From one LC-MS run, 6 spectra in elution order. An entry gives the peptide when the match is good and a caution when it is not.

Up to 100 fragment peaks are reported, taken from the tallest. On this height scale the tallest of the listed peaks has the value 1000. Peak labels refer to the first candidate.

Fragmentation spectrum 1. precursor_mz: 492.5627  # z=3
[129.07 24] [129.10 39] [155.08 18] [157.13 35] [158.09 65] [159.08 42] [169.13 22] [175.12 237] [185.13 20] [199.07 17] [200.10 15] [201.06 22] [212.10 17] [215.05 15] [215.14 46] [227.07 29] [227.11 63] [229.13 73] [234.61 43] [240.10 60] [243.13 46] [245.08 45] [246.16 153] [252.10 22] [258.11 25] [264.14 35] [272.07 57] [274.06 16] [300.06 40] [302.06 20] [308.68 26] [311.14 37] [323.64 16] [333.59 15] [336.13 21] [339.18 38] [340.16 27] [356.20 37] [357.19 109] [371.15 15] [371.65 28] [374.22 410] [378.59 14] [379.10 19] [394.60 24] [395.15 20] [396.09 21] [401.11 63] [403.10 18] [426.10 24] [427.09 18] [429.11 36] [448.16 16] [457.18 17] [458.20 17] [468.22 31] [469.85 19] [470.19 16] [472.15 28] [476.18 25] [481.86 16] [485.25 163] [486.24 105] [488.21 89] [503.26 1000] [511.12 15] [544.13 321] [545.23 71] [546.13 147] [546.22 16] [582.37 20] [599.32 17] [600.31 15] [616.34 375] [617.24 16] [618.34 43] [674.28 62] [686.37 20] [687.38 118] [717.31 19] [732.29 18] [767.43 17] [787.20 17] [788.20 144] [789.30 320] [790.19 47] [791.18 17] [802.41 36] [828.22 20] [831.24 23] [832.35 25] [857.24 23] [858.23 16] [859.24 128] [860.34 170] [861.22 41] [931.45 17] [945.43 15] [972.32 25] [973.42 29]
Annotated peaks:
- 175.12: y1
- 246.16: y2
- 374.22: y3
- 503.26: y4
- 616.34: y5
- 308.68: y5++
- 687.38: y6
- 802.41: y7
- 931.45: y8
- 545.23: b4
- 674.28: b5
- 789.30: b6
- 395.15: b6++
- 860.34: b7
- 973.42: b8
- 158.09: y1-NH3
- 229.13: y2-NH3
- 356.20: y3-H2O
- 357.19: y3-NH3
- 485.25: y4-H2O
- 599.32: y5-NH3
- 227.11: b2-NH3
- 945.43: a8
- 157.13: internal-AL-CO
- 185.13: internal-AL
- 200.10: internal-QA
- 215.14: internal-LE-CO
- 227.07: internal-ED-H2O
- 240.10: internal-EQ-H2O
- 243.13: internal-LE
- 245.08: internal-ED
- 258.11: internal-EQ
- 458.20: internal-RED(+57.02)
Candidate: SRED(+57.02)EDALEQAR - speculative, 25% / SRE(+57.02)DEDALEQAR - speculative, 25% / (+57.02)-SREDEDALEQAR - speculative, 15% / SREDE(+57.02)DALEQAR - speculative, 5%

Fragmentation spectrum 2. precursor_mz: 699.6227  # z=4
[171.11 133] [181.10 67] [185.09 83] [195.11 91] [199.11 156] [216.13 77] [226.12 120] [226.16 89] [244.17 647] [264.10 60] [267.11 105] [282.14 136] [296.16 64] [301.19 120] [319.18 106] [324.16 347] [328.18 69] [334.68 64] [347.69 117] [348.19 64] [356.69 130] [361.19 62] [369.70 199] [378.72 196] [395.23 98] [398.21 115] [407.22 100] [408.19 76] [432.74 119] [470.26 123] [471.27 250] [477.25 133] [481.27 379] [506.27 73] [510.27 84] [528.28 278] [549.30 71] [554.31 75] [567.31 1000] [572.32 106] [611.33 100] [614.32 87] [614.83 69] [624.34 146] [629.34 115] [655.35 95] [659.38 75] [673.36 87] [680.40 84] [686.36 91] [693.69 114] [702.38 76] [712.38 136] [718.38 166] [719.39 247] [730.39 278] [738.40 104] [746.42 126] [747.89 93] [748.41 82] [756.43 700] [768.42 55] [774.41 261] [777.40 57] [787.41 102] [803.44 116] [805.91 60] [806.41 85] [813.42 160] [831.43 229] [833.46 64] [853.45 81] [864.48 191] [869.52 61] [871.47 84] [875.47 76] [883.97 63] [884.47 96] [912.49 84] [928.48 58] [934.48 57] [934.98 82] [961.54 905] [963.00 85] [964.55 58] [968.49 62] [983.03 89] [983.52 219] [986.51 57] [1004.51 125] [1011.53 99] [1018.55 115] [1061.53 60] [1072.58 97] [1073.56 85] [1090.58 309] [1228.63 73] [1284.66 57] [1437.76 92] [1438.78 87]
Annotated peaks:
- 244.17: y2
- 470.26: y4
- 567.31: y5
- 680.40: y6
- 864.48: y8
- 432.74: y8++
- 961.54: y9
- 481.27: y9++
- 1090.58: y10
- 614.32: y11++
- 1437.76: y13
- 719.39: y13++
- 883.97: y16++
- 934.48: y17++
- 983.03: y18++
- 629.34: b5
- 730.39: b6
- 831.43: b7
- 928.48: b8
- 853.45: b15++
- 226.16: y2-H2O
- 549.30: y5-H2O
- 1072.58: y10-H2O
- 1073.56: y10-NH3
- 875.47: y16-NH3++
- 611.33: b5-H2O
- 712.38: b6-H2O
- 356.69: b6-H2O++
- 813.42: b7-H2O
- 407.22: b7-H2O++
- 1011.53: b9-H2O
- 506.27: b9-H2O++
- 803.44: a7
- 171.11: internal-TP-CO
- 181.10: internal-TP-H2O
- 185.09: internal-PS
- 195.11: internal-PP
- 199.11: internal-TP
- 267.11: internal-HE
- 282.14: internal-PPS
- 324.16: internal-EPP
- 395.23: internal-PPSL
- 477.25: internal-PIHE
- 884.47: y16++ iso1
- 934.98: y17++ iso1
Candidate: RK(+57.02)ADTTTPTTIDPIHEPPSLPPEPK - speculative, 30% / RKAD(+57.02)TTTPTTIDPIHEPPSLPPEPK - speculative, 25% / (+57.02)-RKADTTTPTTIDPIHEPPSLPPEPK - speculative, 10%

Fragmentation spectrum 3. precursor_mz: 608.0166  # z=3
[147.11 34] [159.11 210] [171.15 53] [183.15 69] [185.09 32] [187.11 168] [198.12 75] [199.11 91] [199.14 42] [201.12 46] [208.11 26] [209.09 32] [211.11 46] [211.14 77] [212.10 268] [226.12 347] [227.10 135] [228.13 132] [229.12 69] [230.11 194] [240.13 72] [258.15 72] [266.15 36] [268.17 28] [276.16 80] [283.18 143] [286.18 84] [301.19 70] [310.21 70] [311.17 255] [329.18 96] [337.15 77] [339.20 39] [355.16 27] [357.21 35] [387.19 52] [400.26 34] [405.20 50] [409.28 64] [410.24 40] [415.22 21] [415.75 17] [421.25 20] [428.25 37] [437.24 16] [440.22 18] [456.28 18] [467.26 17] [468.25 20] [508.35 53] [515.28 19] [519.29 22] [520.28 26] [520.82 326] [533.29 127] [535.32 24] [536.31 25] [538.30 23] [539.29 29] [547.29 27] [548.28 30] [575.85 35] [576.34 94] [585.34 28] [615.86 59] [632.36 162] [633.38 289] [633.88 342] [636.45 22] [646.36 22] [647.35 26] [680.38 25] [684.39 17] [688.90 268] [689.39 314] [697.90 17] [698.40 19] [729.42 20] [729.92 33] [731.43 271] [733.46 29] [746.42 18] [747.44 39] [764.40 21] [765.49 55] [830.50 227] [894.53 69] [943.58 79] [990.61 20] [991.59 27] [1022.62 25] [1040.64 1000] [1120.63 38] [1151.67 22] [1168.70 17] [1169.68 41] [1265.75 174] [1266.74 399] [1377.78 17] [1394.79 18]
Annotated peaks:
- 147.11: y1
- 276.16: y2
- 405.20: y3
- 533.29: y4
- 632.36: y5
- 731.43: y6
- 830.50: y7
- 415.75: y7++
- 943.58: y8
- 1040.64: y9
- 520.82: y9++
- 1169.68: y10
- 1266.74: y11
- 633.88: y11++
- 1394.79: y12
- 697.90: y12++
- 230.11: b3
- 329.18: b4
- 428.25: b5
- 258.15: y2-H2O
- 387.19: y3-H2O
- 515.28: y4-H2O
- 357.21: y6-H2O++
- 1022.62: y9-H2O
- 1151.67: y10-H2O
- 576.34: y10-H2O++
- 688.90: y12-H2O++
- 689.39: y12-NH3++
- 212.10: b3-H2O
- 311.17: b4-H2O
- 410.24: b5-H2O
- 538.30: b6-H2O
- 539.29: b6-NH3
- 764.40: b8-H2O
- 301.19: a4
- 400.26: a5
- 159.11: internal-SV-CO
- 171.15: internal-VV-CO
- 183.15: internal-PL-CO
- 187.11: internal-SV
- 198.12: internal-QP-CO
- 199.11: internal-PQ(+0.98)-CO
- 199.14: internal-VV
- 211.14: internal-PL
- 226.12: internal-QP
- 227.10: internal-PQ(+0.98)
- 228.13: internal-VQ
- 268.17: internal-SVV-H2O
- 286.18: internal-SVV
- 310.21: internal-PLV
- 355.16: internal-QPQ(+0.98)
- 409.28: internal-PLVV
- 437.24: internal-PQ(+0.98)PL
- 456.28: internal-VVKE
- 508.35: internal-PLVVV
- 536.31: internal-PQ(+0.98)PLV
- 636.45: internal-PLVVVK
- 698.40: y12++ iso1
Candidate: AASVVQPQ(+0.98)PLVVVKEEK - good, 95%
Mods: deamidation on Q8
Theoretical neutral mass: 1821.0248 Da
Explained intensity: 79%

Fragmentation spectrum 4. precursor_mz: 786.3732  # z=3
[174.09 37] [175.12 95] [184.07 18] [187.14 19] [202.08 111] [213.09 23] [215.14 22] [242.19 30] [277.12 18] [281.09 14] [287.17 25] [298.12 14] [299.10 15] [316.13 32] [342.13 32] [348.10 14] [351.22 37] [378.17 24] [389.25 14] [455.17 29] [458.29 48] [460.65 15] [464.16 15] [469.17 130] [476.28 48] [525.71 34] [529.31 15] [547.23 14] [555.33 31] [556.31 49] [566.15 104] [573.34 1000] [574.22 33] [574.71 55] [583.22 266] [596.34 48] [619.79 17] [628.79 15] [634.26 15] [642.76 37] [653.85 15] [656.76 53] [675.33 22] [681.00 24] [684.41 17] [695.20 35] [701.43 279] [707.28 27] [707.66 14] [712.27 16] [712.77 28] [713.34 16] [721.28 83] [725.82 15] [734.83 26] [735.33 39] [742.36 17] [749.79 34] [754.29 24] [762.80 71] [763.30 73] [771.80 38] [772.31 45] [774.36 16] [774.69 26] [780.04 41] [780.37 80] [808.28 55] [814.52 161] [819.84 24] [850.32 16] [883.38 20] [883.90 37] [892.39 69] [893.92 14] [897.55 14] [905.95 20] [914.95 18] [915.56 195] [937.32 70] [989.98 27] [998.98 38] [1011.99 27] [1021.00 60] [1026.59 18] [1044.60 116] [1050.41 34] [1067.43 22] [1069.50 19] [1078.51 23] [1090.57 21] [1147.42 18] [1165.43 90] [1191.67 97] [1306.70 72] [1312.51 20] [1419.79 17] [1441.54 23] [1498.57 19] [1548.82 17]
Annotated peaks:
- 175.12: y1
- 573.34: y10++
- 1021.00: y17++
- 681.00: y17+++
- 202.08: b2
- 316.13: b3
- 1011.99: y17-H2O++
- 1069.50: y18-NH3++
- 184.07: b2-H2O
- 298.12: b3-H2O
- 299.10: b3-NH3
- 174.09: a2
- 780.04: parent-H2O+++
- 780.37: parent-NH3+++
Candidate: NSNM(+15.99)SIIC(+57.02)C(+57.02)DSRIAC(+57.02)GKVVR isolated at M+1 - speculative, 25%

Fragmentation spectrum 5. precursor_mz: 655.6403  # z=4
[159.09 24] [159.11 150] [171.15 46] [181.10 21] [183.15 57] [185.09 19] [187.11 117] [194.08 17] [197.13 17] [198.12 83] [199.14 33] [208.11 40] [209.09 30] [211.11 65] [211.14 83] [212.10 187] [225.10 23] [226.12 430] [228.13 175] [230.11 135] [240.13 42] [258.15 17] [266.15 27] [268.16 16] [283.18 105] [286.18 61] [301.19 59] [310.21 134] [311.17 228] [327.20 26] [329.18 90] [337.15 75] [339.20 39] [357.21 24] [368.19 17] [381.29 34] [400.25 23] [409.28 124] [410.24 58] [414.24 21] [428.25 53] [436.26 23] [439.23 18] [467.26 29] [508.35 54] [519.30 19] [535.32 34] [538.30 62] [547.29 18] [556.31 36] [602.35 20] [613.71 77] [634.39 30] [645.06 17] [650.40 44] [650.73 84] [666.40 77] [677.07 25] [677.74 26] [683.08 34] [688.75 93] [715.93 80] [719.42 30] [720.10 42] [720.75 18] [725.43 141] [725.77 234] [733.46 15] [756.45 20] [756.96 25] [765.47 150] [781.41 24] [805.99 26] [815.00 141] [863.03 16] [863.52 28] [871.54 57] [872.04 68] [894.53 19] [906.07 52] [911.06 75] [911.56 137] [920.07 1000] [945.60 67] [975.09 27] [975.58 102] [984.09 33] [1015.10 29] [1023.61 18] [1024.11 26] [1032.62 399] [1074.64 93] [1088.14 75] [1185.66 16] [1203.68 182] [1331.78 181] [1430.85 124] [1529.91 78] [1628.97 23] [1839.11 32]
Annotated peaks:
- 945.60: y8
- 1074.64: y9
- 1203.68: y10
- 602.35: y10++
- 1331.78: y11
- 666.40: y11++
- 1430.85: y12
- 715.93: y12++
- 1529.91: y13
- 765.47: y13++
- 1628.97: y14
- 815.00: y14++
- 871.54: y15++
- 1839.11: y16
- 920.07: y16++
- 613.71: y16+++
- 984.09: y17++
- 1032.62: y18++
- 688.75: y18+++
- 230.11: b3
- 329.18: b4
- 428.25: b5
- 556.31: b6
- 781.41: b8
- 400.25: y7-H2O++
- 1185.66: y10-H2O
- 756.45: y13-H2O++
- 805.99: y14-H2O++
- 863.03: y15-NH3++
- 911.06: y16-H2O++
- 911.56: y16-NH3++
- 975.09: y17-H2O++
- 975.58: y17-NH3++
- 1023.61: y18-H2O++
- 1024.11: y18-NH3++
- 1088.14: y19-NH3++
- 212.10: b3-H2O
- 311.17: b4-H2O
- 410.24: b5-H2O
- 538.30: b6-H2O
- 301.19: a4
- 159.11: internal-SV-CO
- 171.15: internal-VV-CO
- 183.15: internal-PL-CO
- 187.11: internal-SV
- 198.12: internal-QP-CO
- 199.14: internal-VV
- 211.14: internal-PL
- 226.12: internal-QP
- 228.13: internal-VQ
- 240.13: internal-KE-H2O
- 258.15: internal-KE
- 268.16: internal-SVV-H2O
- 286.18: internal-SVV
- 310.21: internal-PLV
- 327.20: internal-VVQ
- 339.20: internal-QPL
- 357.21: internal-VKE
- 409.28: internal-PLVV
- 414.24: internal-SVVQ
- 436.26: internal-PQPL
- 508.35: internal-PLVVV
- 535.32: internal-PQPLV
- 634.39: internal-PQPLVV
- 756.96: y13-H2O++ iso1
- 863.52: y15-NH3++ iso1
- 872.04: y15++ iso1
Candidate: AASVVQPQPLVVVKEEKIHS(-18.01)PIIR - fair, 75%

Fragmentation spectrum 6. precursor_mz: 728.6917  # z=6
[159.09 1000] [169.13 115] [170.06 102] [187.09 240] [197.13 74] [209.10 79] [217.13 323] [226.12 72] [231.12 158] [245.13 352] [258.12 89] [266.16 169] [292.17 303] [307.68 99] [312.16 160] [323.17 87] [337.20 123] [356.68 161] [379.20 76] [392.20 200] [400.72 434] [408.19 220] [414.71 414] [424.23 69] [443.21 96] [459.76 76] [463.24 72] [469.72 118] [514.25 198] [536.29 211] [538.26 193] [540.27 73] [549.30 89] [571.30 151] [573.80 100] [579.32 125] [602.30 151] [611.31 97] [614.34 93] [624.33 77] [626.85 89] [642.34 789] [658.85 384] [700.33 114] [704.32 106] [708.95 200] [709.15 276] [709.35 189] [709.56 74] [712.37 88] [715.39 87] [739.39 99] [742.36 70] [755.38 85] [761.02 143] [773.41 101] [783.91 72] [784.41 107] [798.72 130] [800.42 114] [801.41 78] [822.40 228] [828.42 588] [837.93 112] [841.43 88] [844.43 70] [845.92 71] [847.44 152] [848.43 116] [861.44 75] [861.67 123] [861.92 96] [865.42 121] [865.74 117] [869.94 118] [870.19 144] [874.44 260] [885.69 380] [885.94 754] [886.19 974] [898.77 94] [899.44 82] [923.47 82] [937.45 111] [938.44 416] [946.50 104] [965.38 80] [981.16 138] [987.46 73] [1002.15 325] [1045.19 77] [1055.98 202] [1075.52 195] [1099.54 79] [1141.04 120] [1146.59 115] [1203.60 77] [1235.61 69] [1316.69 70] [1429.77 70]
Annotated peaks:
- 579.32: y5
- 938.44: y8
- 469.72: y8++
- 538.26: y9++
- 1203.60: y10
- 602.30: y10++
- 1316.69: y11
- 658.85: y11++
- 1429.77: y12
- 715.39: y12++
- 1055.98: y17++
- 704.32: y17+++
- 1141.04: y19++
- 761.02: y19+++
- 798.72: y20+++
- 822.40: y21+++
- 865.42: y22+++
- 1002.15: y26+++
- 266.16: b2
- 337.20: b3
- 571.30: b5
- 642.34: b6
- 828.42: b7
- 414.71: b7++
- 463.24: b8++
- 1235.61: b10
- 837.93: b14++
- 874.44: y8-CH4SO
- 626.85: y11-CH4SO++
- 624.33: b6-H2O
- 614.34: a6
- 800.42: a7
- 312.16: internal-PVD
- 408.19: internal-PFY
- 443.21: internal-HAAY
- 536.29: internal-PFYK
- 540.27: internal-PVDVE
- 159.09: imm W
Candidate: KHAAYAWPFYKPVDVEALGLHDYC(+47.98)DIIKHPM(+15.99)DMSTIK - fair, 80%

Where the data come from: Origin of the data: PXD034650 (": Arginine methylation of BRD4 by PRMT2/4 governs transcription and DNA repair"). Derived from Homo sapiens. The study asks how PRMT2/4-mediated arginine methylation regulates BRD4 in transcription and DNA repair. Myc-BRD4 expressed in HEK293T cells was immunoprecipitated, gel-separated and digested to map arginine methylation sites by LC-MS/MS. The sample: strain: HEK293T; material: Myc-BRD4 immunoprecipitate gel band; genotype: overexpression of Myc-BRD4. Proteolytic enzyme: trypsin. For these measurements the instrument was Orbitrap Fusion Lumos and fragmentation was done by HCD.